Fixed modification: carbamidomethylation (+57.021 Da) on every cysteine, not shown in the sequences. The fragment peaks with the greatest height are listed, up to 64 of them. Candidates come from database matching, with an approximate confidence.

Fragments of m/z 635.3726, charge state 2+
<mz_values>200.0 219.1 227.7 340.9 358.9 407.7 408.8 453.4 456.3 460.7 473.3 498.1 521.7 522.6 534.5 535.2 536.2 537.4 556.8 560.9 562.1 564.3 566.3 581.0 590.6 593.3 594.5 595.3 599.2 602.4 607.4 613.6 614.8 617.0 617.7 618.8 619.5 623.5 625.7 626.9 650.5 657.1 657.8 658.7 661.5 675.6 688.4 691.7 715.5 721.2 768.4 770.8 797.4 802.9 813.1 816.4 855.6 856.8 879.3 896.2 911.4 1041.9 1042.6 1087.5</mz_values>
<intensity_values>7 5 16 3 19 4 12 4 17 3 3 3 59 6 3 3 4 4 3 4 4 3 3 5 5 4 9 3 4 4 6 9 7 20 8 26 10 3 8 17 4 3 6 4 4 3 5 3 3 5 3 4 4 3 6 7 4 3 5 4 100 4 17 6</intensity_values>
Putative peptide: NIMPVLEVKAR
How sure: near certain, 99%
Elemental formula: C56H100N16O15S
Theoretical neutral mass: 1268.7275 Da
Precursor mass error: +2.5 ppm
Share of listed intensity explained: 45%
Protein: Small ribosomal subunit protein uS7 (rpsG, A0A2T5IPA7)
Protein's organism: Trichococcus patagoniensis
Order not fixed by the main ion series: N1-I2, P4-E7, K9-R11
Peak annotations:
m/z 200.0: a2
m/z 227.7: b2
m/z 340.9: b3-H2O
m/z 358.9: b3
m/z 456.3: y8^2 or b4
m/z 473.3: y4
m/z 521.7: y9^2
m/z 879.3: b8-NH3
m/z 896.2: b8
m/z 911.4: y8
m/z 1042.6: y9

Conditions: Sample: Trichococcus patagoniensis. Proteolysis: trypsin. Mass spectrometer LTQ Orbitrap, fragmentation CID. Fragment m/z values are accurate only to about 0.5.